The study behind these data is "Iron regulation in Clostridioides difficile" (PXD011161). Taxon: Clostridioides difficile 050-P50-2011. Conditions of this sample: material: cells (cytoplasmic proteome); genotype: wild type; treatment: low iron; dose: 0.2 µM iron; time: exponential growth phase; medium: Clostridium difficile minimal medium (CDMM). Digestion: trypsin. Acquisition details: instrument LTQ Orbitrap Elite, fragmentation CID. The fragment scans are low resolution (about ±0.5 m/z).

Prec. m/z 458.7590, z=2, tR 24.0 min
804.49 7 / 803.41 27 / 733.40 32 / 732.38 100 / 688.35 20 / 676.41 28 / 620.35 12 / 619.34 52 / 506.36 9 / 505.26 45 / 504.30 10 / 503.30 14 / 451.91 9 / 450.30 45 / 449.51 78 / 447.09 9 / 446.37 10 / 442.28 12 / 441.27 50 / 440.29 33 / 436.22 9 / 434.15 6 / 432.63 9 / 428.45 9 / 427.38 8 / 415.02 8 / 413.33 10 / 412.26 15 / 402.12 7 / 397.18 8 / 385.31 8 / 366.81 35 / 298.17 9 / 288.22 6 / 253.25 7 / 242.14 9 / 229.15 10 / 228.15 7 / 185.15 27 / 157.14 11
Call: IAINPSSSK (probable, 95%)
Theoretical neutral mass: 915.5025 Da
Precursor mass error: +1.0 ppm
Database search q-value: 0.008
Neutral mass: 915.503 Da
Order not shown by the fragments: P5-K9
Identified fragments:
804.49 7 y8 M+1 / 803.41 27 y8 / 733.40 32 y7 M+1 / 732.38 100 y7 / 688.35 20 unknown / 676.41 28 unknown / 620.35 12 y6 M+1 / 619.34 52 y6 / 506.36 9 y5 M+1 / 505.26 45 y5 / 504.30 10 unknown / 503.30 14 unknown / 451.91 9 unknown / 450.30 45 unknown / 449.51 78 prec-H2O++ / 447.09 9 unknown / 446.37 10 unknown / 442.28 12 unknown / 441.27 50 unknown / 440.29 33 unknown / 436.22 9 unknown / 434.15 6 unknown / 432.63 9 unknown / 428.45 9 unknown / 427.38 8 unknown / 415.02 8 unknown / 413.33 10 unknown / 412.26 15 b4 / 402.12 7 y8++ / 397.18 8 unknown / 385.31 8 unknown / 366.81 35 y7++ / 298.17 9 b3 / 288.22 6 unknown / 253.25 7 y5++ / 242.14 9 unknown / 229.15 10 unknown / 228.15 7 unknown / 185.15 27 b2 / 157.14 11 a2